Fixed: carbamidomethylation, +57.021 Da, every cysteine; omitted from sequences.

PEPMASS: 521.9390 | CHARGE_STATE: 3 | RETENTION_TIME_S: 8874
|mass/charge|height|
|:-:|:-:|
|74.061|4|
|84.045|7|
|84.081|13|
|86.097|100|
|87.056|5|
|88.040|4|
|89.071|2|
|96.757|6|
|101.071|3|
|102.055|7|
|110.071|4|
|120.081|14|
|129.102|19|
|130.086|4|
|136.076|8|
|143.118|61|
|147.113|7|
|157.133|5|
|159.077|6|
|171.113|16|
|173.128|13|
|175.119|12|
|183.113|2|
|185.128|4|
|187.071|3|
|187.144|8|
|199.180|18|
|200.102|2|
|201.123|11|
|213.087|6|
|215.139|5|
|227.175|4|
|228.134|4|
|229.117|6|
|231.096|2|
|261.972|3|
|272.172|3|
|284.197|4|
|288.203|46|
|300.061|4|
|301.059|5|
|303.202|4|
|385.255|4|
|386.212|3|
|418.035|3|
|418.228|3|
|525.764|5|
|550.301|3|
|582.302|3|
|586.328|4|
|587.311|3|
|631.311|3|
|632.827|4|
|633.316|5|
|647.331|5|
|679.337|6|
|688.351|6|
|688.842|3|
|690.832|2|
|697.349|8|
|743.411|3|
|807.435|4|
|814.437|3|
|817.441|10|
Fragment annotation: y1 = 175.119 | y2 = 288.203 | y4 = 550.301 | y5 = 679.337 | y6 = 807.435 | y8(2+) = 525.764 | y9(2+) = 582.302 | y10(2+) = 632.827 | y11(2+) = 697.349 | b2 = 171.113 | y11-H2O(2+) = 688.351 | y11-NH3(2+) = 688.842 | a2 = 143.118 | internal-TL-CO = 187.144 | internal-VE-CO = 201.123 | internal-ET-H2O = 213.087 | internal-TL = 215.139 | internal-LN = 228.134 | internal-VE = 229.117 | internal-ET = 231.096 | imm. T = 74.061 | imm. E-H2O = 84.045 | imm. K-NH3 = 84.081 | imm. L/I = 86.097 | imm. N = 87.056 | imm. D = 88.040 | imm. E = 102.055 | imm. F = 120.081
Top candidate: AVETLNEKEFDLR, very high, 99%
Molecular formula: C68H110N18O24
Calculated mass: 1562.7940 Da
Error: +0.7 ppm
Bonds covered: 9 of 12
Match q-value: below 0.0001
Order taken from the database: A1-V2, N6-E7, F10-D11

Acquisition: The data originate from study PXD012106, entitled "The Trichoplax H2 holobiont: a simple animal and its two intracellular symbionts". Material from Trichoplax sp. H2 was analysed. Sample conditions: material: whole animals. Cleavage enzyme: trypsin. MS instrument: Q Exactive | fragmentation: HCD.